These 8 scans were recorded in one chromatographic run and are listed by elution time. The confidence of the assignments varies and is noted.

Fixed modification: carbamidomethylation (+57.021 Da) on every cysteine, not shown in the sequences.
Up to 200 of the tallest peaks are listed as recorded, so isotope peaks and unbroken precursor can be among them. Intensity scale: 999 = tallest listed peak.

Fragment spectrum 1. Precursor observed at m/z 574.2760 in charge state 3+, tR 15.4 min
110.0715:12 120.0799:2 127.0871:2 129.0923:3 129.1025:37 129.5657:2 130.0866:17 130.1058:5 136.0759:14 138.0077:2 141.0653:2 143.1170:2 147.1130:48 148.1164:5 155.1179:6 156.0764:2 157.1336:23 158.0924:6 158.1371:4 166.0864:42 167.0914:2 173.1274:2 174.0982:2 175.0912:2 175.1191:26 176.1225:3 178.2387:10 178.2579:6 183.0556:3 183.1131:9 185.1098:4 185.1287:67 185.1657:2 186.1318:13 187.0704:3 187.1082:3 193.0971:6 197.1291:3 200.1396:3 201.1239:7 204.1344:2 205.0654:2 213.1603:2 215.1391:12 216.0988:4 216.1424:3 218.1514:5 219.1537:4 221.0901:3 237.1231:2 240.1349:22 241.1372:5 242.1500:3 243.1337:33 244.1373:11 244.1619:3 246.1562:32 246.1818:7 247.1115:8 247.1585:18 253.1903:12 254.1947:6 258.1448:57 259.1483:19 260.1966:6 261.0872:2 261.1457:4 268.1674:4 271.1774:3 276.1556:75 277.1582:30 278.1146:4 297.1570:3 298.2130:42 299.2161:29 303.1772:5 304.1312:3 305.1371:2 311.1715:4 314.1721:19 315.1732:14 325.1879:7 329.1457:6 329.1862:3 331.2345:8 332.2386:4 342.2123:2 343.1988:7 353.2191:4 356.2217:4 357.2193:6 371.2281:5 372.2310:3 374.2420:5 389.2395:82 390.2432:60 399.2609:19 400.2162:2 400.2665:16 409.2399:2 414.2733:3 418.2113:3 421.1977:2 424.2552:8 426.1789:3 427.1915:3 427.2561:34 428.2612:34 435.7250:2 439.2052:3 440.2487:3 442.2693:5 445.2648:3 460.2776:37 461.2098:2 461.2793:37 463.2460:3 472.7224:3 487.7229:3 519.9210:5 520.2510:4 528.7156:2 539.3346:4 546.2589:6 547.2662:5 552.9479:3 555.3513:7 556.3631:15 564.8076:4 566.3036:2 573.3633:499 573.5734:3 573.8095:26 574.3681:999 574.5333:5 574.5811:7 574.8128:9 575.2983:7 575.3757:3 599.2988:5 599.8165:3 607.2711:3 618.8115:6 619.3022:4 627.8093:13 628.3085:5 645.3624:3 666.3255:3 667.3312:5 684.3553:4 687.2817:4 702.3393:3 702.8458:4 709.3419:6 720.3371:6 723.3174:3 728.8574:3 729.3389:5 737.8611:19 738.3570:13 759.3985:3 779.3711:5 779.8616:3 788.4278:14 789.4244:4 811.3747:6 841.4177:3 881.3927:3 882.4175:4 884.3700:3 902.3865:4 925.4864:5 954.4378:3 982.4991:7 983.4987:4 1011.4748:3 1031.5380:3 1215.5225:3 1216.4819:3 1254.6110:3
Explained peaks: Imm-H 110.0715 | y1-H2O 129.1025 | y1-NH3 130.0866 | y1-H2O 13C 130.1058 | Imm-Y 136.0759 | y1 147.1130 | y1 13C 148.1164 | b2-CH4SO 183.1131 | b3-CH4SO 240.1349 | b3-CH4SO 13C 241.1372 | b2 247.1115 | y2 260.1966 | b3 304.1312 | y3-NH3 357.2193 | y3 374.2420 | y8++ 463.2460 | y11++ 599.2988 | y12-H2O++ 618.8115 | y12-NH3++ 619.3022 | y12++ 627.8093 | y12++ 13C 628.3085 | y6-NH3 684.3553 | y13++ 709.3419 | y14-H2O++ 728.8574 | y14-NH3++ 729.3389 | y14++ 737.8611 | y14++ 13C 738.3570 | y15-CH4SO++ 779.3711 | y7 788.4278 | y7 13C 789.4244 | y15++ 811.3747 | y8 925.4864 | y9 982.4991 | y9 13C 983.4987 | y12 1254.6110
First choice: VM[Oxidation]GYGSQGHSQAQNLK
Certainty: 99%
Not ruled out: -

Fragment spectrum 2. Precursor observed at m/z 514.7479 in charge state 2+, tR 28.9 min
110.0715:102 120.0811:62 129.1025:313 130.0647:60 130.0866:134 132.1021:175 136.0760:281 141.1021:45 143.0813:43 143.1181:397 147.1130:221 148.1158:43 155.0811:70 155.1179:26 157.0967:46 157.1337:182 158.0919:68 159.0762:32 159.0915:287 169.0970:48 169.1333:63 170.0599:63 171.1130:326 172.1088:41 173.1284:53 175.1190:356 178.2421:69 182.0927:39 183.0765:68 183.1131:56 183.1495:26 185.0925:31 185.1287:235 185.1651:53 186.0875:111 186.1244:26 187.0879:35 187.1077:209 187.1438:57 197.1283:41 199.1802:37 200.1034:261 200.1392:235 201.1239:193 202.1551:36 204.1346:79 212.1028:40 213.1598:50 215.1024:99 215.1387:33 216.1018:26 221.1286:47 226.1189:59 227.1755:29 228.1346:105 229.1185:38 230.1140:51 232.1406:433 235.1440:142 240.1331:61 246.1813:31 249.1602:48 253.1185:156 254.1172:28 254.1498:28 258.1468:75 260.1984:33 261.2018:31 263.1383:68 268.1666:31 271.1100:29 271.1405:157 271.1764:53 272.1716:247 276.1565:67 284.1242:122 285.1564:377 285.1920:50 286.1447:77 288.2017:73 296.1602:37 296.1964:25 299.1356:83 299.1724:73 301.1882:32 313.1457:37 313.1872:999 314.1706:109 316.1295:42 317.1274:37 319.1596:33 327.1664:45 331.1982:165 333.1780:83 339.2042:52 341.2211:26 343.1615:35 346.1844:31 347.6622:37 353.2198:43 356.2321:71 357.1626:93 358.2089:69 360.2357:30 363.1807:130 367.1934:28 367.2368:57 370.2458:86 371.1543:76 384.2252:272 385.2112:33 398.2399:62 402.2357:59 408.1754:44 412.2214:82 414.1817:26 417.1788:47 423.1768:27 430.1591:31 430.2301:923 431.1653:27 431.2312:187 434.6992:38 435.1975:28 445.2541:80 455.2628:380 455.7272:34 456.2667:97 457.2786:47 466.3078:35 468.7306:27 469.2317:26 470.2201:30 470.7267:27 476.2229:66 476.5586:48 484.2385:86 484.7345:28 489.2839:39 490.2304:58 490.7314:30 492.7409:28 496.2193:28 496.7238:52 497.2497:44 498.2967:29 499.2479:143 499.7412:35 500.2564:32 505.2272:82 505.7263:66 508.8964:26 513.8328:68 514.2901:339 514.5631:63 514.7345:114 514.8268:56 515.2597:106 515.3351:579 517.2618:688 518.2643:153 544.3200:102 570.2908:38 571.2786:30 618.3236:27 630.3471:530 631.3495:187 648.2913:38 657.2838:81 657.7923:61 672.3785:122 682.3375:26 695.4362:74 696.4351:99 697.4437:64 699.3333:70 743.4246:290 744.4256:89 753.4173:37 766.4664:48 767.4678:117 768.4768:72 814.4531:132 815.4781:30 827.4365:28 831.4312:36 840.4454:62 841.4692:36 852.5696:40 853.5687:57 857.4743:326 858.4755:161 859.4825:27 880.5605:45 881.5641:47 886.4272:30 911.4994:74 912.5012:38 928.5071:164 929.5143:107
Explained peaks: y1-H2O 129.1025 | y1-NH3 130.0866 | b2 143.0813 | y1 147.1130 | y1 13C 148.1158 | Imm-W 159.0915 | y2-H2O 186.1244 | y2-NH3 187.1077 | y2 204.1346 | y5++ 228.1346 | y4 358.2089 | y8-NH3++ 434.6992 | y8-NH3++ 13C 435.1975 | y5 455.2628 | y5 13C 456.2667 | y6 570.2908 | y7 699.3333
First choice: AAWEDPPGGK isolated at M+1
Certainty: 75%
Not ruled out: other, probability 25%

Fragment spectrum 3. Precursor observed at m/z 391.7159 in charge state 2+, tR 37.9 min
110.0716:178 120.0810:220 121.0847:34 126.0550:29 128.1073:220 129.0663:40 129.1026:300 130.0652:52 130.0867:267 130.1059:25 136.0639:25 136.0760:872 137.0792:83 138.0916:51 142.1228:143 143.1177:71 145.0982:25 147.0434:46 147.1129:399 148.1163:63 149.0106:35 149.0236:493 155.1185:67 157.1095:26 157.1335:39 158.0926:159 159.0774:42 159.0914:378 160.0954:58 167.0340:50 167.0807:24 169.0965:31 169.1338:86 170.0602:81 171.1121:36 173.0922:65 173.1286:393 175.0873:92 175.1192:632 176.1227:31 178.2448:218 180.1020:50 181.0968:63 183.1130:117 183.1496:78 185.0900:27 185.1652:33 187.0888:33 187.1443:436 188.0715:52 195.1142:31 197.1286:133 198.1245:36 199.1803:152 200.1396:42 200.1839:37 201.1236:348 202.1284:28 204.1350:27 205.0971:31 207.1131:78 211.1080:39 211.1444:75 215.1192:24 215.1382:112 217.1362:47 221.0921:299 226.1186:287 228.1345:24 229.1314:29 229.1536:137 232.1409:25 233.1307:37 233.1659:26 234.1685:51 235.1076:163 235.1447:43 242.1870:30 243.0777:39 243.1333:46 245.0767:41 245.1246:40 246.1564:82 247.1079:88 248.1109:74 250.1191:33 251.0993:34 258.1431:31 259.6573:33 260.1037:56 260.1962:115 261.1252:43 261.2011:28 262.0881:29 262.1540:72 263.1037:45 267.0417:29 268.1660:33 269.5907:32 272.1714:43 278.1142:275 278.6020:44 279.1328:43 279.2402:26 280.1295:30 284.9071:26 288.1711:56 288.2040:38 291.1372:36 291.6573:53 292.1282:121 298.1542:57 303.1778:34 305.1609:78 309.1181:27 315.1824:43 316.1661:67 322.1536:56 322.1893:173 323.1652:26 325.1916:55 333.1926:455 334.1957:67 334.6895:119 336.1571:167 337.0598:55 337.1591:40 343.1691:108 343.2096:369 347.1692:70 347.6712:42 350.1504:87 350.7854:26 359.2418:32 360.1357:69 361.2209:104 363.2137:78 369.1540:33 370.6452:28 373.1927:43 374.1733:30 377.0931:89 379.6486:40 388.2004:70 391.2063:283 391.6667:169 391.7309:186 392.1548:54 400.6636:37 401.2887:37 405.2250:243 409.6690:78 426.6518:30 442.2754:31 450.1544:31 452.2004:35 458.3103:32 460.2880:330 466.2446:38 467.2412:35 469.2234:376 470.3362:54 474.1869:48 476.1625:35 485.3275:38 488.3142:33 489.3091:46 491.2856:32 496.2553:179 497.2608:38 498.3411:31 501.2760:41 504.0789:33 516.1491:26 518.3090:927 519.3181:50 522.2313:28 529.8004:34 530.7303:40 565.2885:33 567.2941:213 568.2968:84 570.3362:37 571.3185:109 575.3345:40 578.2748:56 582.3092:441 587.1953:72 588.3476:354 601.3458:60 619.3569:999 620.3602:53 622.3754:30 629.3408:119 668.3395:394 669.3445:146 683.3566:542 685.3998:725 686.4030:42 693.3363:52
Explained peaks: Imm-Y 136.0760 | Imm-Y 13C 137.0792 | y1-H2O 157.1095 | y1-NH3 158.0926 | a2 173.1286 | y1 175.1192 | y1 13C 176.1227 | b2-H2O 183.1130 | b2 201.1236 | b2 13C 202.1284 | y2-NH3 245.1246 | b3 258.1431 | y2 262.1540 | y3-H2O 343.2096 | y3 361.2209 | y6 668.3395 | y6 13C 669.3445
First choice: LSGYVSR isolated at M+1
Certainty: 50%
Not ruled out: LATYASR isolated at M+1, probability 45%
The fragments do not clearly separate these candidates.

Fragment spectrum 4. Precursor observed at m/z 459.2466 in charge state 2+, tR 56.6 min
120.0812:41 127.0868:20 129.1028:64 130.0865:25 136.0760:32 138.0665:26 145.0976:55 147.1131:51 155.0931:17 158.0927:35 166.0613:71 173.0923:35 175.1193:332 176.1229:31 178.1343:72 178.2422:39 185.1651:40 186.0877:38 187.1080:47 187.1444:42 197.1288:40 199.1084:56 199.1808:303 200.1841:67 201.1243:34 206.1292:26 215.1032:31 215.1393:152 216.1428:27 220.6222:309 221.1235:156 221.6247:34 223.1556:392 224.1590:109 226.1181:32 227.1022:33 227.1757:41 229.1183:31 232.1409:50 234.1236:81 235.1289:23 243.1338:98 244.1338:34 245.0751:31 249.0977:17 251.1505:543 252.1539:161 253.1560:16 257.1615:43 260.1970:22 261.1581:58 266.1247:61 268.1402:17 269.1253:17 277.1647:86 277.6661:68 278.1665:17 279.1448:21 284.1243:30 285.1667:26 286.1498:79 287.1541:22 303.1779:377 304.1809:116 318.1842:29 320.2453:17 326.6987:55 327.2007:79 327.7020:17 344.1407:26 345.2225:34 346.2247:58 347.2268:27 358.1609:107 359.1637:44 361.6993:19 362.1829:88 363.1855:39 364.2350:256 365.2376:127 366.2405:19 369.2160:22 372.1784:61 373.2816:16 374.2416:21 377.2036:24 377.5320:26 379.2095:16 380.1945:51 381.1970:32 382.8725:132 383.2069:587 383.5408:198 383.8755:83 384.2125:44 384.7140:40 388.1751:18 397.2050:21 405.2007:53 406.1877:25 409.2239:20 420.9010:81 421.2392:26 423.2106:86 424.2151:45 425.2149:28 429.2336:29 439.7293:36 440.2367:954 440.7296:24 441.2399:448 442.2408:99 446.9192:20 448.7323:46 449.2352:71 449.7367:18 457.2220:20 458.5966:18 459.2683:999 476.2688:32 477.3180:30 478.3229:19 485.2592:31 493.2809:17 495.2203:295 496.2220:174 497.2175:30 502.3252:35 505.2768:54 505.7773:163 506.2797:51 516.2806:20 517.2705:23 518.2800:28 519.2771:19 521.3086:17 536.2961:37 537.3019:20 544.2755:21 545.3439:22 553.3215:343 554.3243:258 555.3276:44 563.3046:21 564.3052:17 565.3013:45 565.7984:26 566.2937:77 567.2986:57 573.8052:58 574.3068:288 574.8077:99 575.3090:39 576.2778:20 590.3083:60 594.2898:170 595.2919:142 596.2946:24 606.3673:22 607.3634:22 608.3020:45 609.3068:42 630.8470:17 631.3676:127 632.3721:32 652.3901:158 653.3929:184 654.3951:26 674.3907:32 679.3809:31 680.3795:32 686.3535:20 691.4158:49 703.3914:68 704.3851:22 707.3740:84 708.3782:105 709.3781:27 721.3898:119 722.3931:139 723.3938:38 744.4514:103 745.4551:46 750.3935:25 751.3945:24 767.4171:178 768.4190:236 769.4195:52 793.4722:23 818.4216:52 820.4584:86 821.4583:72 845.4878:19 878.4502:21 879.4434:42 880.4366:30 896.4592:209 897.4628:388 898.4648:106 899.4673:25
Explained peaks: y1-NH3 158.0927 | y1 175.1193 | y1 13C 176.1229 | a2 187.1080 | b2 215.1032 | y2 232.1409 | y3 345.2225 | y4 476.2688 | y5 590.3083 | b6 686.3535 | y6 703.3914 | y7 818.4216
First choice: VDLNMLGR
Certainty: 90%
Not ruled out: -

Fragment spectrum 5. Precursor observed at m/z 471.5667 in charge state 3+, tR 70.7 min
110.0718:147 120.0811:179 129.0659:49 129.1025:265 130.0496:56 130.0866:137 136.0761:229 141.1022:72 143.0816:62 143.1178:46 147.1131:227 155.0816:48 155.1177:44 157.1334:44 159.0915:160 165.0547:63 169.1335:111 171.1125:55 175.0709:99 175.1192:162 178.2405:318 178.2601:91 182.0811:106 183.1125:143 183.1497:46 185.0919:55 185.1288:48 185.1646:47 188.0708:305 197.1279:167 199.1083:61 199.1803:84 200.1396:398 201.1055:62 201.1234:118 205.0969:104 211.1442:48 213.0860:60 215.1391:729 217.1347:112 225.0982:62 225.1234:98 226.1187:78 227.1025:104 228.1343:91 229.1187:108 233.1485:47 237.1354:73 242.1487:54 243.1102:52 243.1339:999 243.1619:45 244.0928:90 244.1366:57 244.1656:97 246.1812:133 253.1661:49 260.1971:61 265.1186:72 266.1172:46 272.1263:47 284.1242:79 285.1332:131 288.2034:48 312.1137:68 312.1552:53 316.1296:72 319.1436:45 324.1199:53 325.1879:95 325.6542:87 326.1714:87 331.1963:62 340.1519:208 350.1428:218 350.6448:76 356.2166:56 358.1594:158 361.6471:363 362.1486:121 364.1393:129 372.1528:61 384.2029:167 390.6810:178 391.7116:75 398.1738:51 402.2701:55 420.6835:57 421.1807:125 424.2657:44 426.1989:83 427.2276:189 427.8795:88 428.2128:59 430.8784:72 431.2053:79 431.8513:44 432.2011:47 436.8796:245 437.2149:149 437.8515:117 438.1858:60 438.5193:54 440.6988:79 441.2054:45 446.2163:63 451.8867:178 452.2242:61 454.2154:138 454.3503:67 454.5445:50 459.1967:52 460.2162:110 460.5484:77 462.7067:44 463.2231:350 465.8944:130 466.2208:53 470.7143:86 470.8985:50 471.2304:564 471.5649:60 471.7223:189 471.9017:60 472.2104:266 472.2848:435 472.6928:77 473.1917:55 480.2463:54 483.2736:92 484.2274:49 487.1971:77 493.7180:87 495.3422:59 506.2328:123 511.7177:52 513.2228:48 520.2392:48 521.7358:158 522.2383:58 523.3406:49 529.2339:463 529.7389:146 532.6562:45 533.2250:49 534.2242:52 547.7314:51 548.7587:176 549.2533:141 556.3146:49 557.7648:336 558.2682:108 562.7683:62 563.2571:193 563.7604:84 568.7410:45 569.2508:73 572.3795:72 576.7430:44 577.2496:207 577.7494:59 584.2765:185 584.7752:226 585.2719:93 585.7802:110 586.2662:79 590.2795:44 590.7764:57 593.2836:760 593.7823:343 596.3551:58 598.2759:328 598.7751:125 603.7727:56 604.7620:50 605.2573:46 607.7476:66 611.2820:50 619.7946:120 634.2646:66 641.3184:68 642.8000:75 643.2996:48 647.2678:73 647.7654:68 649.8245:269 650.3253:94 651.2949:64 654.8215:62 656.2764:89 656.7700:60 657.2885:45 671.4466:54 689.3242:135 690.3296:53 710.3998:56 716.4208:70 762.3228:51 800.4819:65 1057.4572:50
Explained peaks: no assignments
First choice: unknown

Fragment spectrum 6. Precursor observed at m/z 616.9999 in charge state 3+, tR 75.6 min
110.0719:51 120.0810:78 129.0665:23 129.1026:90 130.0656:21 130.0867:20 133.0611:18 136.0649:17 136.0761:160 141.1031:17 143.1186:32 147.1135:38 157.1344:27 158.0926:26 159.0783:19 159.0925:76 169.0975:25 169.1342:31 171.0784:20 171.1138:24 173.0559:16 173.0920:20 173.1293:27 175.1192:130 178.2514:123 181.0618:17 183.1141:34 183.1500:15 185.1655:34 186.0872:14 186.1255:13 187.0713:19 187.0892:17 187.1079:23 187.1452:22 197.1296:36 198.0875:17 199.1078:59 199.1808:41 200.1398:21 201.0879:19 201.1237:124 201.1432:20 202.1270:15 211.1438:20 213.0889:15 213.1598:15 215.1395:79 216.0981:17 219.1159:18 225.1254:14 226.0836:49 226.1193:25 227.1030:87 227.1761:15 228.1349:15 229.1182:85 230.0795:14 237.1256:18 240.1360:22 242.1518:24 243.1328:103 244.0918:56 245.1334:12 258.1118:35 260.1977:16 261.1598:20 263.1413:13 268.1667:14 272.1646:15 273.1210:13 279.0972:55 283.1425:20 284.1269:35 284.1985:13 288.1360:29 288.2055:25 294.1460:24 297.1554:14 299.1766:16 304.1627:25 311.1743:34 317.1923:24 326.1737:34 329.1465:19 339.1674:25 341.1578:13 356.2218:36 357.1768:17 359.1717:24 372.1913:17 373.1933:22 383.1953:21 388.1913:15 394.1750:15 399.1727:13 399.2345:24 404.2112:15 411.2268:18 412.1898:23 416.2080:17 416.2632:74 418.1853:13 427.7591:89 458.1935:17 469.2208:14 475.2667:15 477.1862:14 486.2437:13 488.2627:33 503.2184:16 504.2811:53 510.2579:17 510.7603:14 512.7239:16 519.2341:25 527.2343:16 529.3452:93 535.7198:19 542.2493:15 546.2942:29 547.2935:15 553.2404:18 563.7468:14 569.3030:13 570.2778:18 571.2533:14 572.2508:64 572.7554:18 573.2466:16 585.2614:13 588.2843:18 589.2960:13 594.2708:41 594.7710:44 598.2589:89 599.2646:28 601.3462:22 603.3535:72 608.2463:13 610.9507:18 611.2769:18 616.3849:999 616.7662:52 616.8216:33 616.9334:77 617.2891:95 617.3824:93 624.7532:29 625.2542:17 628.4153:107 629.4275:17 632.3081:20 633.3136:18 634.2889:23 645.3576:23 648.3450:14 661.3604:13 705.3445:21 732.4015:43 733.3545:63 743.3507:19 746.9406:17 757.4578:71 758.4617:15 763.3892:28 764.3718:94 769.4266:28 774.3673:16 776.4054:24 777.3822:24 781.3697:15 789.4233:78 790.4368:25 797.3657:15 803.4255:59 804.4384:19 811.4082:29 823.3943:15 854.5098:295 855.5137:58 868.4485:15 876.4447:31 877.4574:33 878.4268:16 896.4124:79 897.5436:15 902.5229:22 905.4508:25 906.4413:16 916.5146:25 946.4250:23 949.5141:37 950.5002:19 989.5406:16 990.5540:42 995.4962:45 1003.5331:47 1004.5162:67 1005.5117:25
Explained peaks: Imm-F 120.0810 | Imm-Y 136.0761 | y1-NH3 158.0926 | y1 175.1192 | internal VAA 242.1518 | internal LVA 284.1985 | y3 317.1923 | internal VPE 326.1737 | b3-H2O 373.1933 | y4-NH3 399.2345 | y4 416.2632 | y8++ 427.7591 | y5 529.3452 | y6 628.4153 | b5 634.2889 | b6 733.3545 | y7 757.4578 | y7 13C 758.4617 | y8 854.5098 | y8 13C 855.5137 | b7 896.4124 | b8 995.4962
First choice: FKN[Deamidated]NEVYVPEVLVAAR
Certainty: 50%
Not ruled out: FKNN[Deamidated]EVYVPEVLVAAR, probability 45%
The doubt is over which residue is modified.

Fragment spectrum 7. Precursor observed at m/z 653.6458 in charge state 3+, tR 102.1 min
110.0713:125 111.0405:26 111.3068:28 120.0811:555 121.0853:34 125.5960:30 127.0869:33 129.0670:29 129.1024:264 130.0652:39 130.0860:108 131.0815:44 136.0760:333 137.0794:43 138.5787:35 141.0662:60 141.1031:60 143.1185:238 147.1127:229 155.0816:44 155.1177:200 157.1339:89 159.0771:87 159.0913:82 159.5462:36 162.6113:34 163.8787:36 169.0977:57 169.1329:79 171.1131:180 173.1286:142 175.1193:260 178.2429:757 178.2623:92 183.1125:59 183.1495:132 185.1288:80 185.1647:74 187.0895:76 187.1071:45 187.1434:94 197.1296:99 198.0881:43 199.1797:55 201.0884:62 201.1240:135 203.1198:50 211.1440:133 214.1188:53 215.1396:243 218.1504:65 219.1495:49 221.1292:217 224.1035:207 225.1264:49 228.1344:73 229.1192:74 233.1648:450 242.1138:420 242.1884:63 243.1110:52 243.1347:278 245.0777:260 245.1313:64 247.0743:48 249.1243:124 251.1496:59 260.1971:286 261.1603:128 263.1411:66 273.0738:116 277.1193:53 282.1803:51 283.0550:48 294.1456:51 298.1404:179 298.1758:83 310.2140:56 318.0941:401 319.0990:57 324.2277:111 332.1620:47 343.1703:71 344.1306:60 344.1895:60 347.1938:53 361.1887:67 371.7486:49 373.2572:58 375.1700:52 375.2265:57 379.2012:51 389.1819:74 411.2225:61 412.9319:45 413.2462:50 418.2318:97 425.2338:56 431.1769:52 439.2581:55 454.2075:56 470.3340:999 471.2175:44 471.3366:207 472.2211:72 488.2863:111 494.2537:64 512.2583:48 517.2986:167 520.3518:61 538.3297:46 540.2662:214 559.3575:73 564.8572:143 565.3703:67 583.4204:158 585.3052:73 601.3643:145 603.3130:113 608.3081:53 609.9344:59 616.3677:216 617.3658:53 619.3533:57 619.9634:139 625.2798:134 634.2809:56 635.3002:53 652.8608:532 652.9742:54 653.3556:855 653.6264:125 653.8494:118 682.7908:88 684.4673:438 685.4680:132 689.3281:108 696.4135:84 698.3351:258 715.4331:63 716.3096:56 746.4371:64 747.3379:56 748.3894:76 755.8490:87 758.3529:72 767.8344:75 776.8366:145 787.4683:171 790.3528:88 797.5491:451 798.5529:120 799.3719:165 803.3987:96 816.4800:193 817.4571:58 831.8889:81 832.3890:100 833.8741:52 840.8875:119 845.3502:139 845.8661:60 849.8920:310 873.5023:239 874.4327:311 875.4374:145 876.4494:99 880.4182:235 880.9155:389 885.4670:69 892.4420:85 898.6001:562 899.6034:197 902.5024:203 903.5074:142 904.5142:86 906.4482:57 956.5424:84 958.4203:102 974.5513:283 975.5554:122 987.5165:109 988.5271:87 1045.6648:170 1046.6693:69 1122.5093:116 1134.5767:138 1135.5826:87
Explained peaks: Imm-H 110.0713 | Imm-F 120.0811 | Imm-F 13C 121.0853 | y1-H2O 129.1024 | y1-NH3 130.0860 | Imm-Y 136.0760 | Imm-Y 13C 137.0794 | y1 147.1127 | a2 233.1648 | b2 261.1603 | y12-H2O++ 689.3281 | y6 696.4135 | y12++ 698.3351 | y13-NH3++ 747.3379 | y13++ 755.8490 | y14-H2O++ 790.3528 | y14++ 799.3719 | b15-NH3++ 840.8875 | y15++ 849.8920 | y16++ 906.4482
First choice: FLTSDGINVYDLLAHDK and a potassium ion in place of a proton (+37.956 Da), position not fixed by the fragments
Certainty: 40%
Not ruled out: other, probability 60%

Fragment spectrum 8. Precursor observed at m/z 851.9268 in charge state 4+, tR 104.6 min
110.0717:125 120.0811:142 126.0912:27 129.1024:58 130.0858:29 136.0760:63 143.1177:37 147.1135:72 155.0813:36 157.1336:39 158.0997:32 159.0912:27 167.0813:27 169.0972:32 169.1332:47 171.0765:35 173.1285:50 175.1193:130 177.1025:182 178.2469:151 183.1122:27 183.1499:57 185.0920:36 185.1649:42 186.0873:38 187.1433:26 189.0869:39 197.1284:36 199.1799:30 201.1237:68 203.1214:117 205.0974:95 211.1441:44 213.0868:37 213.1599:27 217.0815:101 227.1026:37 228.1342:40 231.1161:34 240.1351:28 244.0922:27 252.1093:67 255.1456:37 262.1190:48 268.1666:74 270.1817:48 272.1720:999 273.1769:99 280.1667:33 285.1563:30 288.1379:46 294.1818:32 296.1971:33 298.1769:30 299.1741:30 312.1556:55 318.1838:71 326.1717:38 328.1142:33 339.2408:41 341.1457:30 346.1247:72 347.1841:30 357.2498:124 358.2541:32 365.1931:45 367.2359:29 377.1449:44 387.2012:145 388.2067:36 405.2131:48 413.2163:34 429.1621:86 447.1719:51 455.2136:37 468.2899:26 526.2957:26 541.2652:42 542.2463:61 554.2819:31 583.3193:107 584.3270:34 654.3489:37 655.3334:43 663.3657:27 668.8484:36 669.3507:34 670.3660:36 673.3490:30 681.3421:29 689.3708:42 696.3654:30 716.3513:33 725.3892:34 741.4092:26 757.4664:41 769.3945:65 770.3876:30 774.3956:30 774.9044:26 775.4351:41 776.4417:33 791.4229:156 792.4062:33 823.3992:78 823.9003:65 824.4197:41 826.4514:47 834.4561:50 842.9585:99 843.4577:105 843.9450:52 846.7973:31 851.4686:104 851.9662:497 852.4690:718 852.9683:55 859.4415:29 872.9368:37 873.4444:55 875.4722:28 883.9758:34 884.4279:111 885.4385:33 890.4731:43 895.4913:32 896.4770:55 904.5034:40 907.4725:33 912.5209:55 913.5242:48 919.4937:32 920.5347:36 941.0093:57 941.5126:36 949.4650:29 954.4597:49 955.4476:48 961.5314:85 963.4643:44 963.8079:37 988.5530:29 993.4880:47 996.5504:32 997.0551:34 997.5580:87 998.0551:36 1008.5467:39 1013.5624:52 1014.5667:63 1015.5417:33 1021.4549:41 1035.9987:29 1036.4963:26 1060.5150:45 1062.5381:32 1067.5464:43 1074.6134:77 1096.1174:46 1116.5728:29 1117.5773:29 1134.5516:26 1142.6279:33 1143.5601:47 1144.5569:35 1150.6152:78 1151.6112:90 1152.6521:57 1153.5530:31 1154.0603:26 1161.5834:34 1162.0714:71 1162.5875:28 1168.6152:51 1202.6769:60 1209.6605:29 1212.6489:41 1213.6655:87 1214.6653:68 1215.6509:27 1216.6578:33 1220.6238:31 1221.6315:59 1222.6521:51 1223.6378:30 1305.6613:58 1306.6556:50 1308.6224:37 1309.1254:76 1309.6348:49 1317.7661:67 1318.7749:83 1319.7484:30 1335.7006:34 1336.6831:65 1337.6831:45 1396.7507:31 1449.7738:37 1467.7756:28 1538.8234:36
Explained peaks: Imm-H 110.0717 | Imm-F 120.0811 | Imm-Y 136.0760 | y1 175.1193 | a2 177.1025 | b2 205.0974 | internal AGD 244.0922 | y2-NH3 255.1456 | y2 272.1720 | y2 13C 273.1769 | internal SLP-H2O 280.1667 | internal SLP 298.1769 | internal PVD 312.1556 | b3 318.1838 | internal EPV 326.1717 | internal PAGD 341.1457 | y3 387.2012 | y3 13C 388.2067 | b4 405.2131 | internal PSLNE 541.2652 | y5 583.3193 | y5 13C 584.3270 | internal PSLNEI 654.3489 | y7 769.3945 | b15-H2O++ 834.4561 | y8 884.4279 | y8 13C 885.4385 | y9 955.4476 | b19-H2O++ 1015.5417 | y20++ 1035.9987 | y20++ 13C 1036.4963 | y30+++ 1067.5464 | y31+++ 1116.5728
First choice: GFLSLPSLNEIYHITHPAGDVSTAN[Deamidated]GEPVDPR
Certainty: 75%
Not ruled out: GFLSLPSLN[Deamidated]EIYHITHPAGDVSTANGEPVDPR, probability 5%; other, probability 20%
The doubt is over which residue is modified.

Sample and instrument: Species of origin: Moorella thermoacetica ATCC 39073. Sample conditions: strain: ATCC 39073. The proteins were cleaved with trypsin. Spectra were recorded on Orbitrap Fusion Lumos using HCD fragmentation.